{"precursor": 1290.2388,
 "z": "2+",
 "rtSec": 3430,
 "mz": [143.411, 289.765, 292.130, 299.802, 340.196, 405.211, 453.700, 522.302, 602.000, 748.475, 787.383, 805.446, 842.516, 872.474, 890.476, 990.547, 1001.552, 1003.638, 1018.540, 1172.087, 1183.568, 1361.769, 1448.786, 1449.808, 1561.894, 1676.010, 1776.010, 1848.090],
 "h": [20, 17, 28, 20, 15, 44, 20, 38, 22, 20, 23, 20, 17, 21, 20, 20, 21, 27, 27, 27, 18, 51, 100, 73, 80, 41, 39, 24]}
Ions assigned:
- b3, 292.13
- b4, 405.21
- y4, 522.30
- y6, 748.48
- b8-NH3, 787.38
- y9, 1003.64
- b10, 1018.54
- y12, 1361.77
- y13, 1448.79
- y14, 1561.89
- y16, 1776.01
Suggested sequence: AYGLLTNATLLSTQEALALLSFLR, probability 90%
Intensity explained: 53%; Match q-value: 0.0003; From protein: ATP:guanido phosphotransferase (Amuc_0058, B2ULB5); Position in protein: 271-294

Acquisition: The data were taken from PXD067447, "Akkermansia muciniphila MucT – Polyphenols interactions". The biological source of the sample is Akkermansia muciniphila ATCC BAA-835. Digestion of the proteins employed trypsin. Spectra were acquired by HCD fragmentation; the instrument was Orbitrap Exploris 480.